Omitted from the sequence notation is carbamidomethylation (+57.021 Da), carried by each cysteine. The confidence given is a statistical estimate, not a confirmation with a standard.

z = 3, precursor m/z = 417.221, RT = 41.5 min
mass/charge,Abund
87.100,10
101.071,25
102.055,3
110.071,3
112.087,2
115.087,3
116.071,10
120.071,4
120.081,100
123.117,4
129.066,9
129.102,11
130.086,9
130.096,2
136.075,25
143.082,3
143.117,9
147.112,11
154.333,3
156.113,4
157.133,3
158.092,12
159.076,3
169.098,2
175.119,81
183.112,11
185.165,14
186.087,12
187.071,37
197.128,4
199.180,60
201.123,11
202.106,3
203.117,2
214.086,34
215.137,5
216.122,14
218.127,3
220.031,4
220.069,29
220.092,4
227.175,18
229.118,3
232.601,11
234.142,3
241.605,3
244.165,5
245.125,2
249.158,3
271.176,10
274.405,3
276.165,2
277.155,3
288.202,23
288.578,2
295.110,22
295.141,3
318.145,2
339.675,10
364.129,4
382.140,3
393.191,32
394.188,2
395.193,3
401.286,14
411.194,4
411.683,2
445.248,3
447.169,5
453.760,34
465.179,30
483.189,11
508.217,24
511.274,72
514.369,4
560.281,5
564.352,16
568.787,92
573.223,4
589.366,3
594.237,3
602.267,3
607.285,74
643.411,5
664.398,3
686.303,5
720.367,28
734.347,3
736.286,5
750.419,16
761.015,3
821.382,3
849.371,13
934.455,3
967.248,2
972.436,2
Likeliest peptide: LDDRGEYIIR 99%
Modified residues: none
Formula: C54H88N16O18
Calculated mass: 1248.6463 Da
Intensity explained: 35%
Bond coverage: 8 of 9
Taxon: Drosophila melanogaster
Order not fixed by the main ion series: G5-E6
Matched peaks:
102.055 → imm E
112.087 → imm R-NH3
136.075 → imm Y
158.092 → y1-NH3
175.119 → y1
201.123 → a2
229.118 → b2
271.176 → y2-NH3
288.202 → y2
401.286 → y3
445.248 → y7-NH3++
453.760 → y7++
511.274 → y8++
564.352 → y4
568.787 → y9++
686.303 → b6
750.419 → y6
821.382 → a7
849.371 → b7

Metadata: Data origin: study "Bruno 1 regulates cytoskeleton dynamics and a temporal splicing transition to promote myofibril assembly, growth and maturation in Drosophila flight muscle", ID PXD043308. The sample was obtained from Drosophila melanogaster. The sample: material: flight muscle. The protease here was trypsin. Instrument: Q Exactive HF; fragmentation: HCD.